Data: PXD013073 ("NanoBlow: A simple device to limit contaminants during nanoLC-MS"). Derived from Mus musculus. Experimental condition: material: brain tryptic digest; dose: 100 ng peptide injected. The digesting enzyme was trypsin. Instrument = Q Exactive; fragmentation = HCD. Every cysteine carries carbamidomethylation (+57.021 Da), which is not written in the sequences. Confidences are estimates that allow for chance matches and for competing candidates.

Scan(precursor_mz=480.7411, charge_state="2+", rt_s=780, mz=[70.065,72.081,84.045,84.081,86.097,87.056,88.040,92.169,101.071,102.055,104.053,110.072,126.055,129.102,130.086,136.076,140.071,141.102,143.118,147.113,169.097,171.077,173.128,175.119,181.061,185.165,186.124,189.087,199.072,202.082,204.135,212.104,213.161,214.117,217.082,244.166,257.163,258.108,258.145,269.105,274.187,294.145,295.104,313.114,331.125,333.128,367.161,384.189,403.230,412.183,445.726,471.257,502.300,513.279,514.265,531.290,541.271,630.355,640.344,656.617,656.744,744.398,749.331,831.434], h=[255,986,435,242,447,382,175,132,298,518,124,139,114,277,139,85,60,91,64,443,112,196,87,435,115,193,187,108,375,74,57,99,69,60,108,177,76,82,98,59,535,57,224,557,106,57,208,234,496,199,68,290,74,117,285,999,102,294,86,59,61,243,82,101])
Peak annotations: y1 +R = 175.119, y2 +V = 274.187, y3 +E = 403.230, y4 +Q = 531.290, y5 +V = 630.355, y6 +N = 744.398, y7 +S = 831.434, b2 +ES = 217.082, b3 +N = 331.125, y2-NH3 = 257.163, y4-H2O = 513.279, y4-NH3 = 514.265, b2-H2O = 199.072, b3-H2O = 313.114, b4-H2O = 412.183, a1 = 102.055, a2 = 189.087, int(NV-CO) = 186.124, int(SN) = 202.082, int(NV) = 214.117, int(QE) = 258.108, imm(V) = 72.081, imm(E-H2O) = 84.045, imm(N) = 87.056, imm(Q) = 101.071
Candidate: ESNVQEVR - 0.99
Modifications: none; Calculated mass: 959.4672 Da; Cleavages seen: 7 of 7; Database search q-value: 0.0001; Neutral mass: 959.468 Da